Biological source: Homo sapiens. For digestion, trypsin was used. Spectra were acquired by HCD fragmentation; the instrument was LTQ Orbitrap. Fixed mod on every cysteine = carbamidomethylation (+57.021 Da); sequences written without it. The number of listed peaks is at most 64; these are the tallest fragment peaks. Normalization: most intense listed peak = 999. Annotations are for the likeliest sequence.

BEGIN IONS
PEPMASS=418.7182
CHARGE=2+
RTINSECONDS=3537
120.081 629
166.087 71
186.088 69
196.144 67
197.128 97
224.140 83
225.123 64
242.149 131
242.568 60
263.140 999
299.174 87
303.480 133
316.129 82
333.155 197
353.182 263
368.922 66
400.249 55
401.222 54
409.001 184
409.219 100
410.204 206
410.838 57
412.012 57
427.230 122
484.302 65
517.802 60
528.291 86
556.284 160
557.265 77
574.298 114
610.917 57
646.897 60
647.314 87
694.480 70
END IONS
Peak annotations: 166.087 [y1 +F]; 263.140 [y2 +P]; 410.204 [y3 +F]; 242.149 [b2 +QL]; 427.230 [b4 +QG]; 574.298 [b5 +F]; 224.140 [b2-H2O]; 225.123 [b2-NH3]; 353.182 [b3-NH3]; 409.219 [b4-H2O]; 556.284 [b5-H2O]; 557.265 [b5-NH3]; 186.088 [int(QG)]; 333.155 [int(QGF)]; 120.081 [imm F]
Leading candidate: QLQGFPF
Reliability: 95%
Molecular formula: C41H57N9O10; Calculated mass: 835.4228 Da; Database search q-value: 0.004; Observed mass: 835.422 Da; Order not fixed by the main ion series: Q1-L2, Q3-G4